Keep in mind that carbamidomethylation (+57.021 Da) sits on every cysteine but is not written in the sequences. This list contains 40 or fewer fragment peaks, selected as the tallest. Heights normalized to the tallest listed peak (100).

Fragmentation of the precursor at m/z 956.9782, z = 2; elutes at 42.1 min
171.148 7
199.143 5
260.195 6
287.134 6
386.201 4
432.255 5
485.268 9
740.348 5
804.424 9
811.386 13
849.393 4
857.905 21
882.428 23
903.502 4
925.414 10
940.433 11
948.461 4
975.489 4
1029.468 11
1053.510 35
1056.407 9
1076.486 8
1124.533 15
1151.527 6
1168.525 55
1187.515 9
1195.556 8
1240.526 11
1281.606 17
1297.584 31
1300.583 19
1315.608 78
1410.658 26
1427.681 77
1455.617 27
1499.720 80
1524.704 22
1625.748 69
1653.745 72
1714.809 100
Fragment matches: no assignments
Assignment: no reliable match
Neutral mass: 1911.942 Da

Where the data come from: Species: Polytomella sp. SAG 198.80. Experimental condition: strain: SAG 198.80; material: cells; medium: HAP medium with acetate (1 gC/L); time: exponential growth phase. Proteins were digested with trypsin. The mass spectrometer used for acquisition was Q Exactive HF.